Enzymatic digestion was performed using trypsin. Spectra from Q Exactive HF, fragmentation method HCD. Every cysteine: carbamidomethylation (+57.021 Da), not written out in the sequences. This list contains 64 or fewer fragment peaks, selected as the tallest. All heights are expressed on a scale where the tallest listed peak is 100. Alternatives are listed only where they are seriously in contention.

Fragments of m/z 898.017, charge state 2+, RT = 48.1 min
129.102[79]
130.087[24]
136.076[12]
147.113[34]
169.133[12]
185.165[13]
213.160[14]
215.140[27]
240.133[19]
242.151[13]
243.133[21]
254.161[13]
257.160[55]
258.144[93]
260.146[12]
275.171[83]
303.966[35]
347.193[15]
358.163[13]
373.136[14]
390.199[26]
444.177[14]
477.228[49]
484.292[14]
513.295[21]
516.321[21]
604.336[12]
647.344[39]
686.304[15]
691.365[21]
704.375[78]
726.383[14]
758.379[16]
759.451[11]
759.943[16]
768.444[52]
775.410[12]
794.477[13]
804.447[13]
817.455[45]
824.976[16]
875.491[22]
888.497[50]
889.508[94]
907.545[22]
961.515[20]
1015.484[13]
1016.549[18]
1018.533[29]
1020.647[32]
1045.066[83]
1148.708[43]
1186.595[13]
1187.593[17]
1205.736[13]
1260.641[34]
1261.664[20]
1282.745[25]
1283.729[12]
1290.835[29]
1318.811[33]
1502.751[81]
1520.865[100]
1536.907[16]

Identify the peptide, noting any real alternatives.
MKPRPIAILQGLSDQK, 0.99

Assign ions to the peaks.
y1-18	129.102
y1-17	130.087
y1	147.113
internal LQ	242.151
internal PR	254.161
y2-17	258.144
b2	260.146
y2	275.171
y3	390.199
y4	477.228
b4	513.295
y6	647.344
y7-17	758.379
y14-18^2+	759.451
y14-17^2+	759.943
y14^2+	768.444
y7	775.410
b7	794.477
b15^2+	824.976
y8	888.497
p-17^2+	889.508
b8	907.545
b9	1020.647
b10	1148.708
b11	1205.736
y12	1282.745
b12	1318.811
b14	1520.865

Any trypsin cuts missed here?
It has none.